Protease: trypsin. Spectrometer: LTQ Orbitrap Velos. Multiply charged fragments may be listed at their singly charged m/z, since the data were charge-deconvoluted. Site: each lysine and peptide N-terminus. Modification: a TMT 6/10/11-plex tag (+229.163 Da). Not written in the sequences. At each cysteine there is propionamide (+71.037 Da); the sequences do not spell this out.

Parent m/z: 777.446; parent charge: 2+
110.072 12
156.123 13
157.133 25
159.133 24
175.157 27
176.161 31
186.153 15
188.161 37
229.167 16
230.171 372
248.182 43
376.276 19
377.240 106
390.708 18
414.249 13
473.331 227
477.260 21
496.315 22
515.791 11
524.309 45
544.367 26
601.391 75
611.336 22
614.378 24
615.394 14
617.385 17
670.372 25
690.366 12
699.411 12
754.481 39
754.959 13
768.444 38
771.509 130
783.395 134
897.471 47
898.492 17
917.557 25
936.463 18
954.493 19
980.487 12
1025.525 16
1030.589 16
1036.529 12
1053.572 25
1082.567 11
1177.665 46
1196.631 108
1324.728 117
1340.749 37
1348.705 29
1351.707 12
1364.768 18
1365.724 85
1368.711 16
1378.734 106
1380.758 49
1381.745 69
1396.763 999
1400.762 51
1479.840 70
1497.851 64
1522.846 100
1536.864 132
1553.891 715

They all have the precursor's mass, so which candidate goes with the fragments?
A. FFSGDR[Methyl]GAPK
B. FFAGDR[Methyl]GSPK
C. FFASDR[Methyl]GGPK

It's A: FFSGDR[Methyl]GAPK. Ion types: b and y; matched: 13 for A, 8 for B and 7 for C.

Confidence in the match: probable
Fragment matches:
| m/z | ion |
|---|---|
| 230.171 | tag ion |
| 376.276 | y1 |
| 377.240 | b1 |
| 473.331 | y2 |
| 477.260 | b6(2+) |
| 496.315 | a2 |
| 515.791 | y8(2+) |
| 524.309 | b2 |
| 544.367 | y3 |
| 601.391 | y4 |
| 611.336 | b3 |
| 754.481 | y5-17 |
| 768.444 | p-18(2+) |
| 771.509 | y5 |
| 783.395 | b5 |
| 1030.589 | y8 |
| 1177.665 | y9 |
| 1553.891 | p |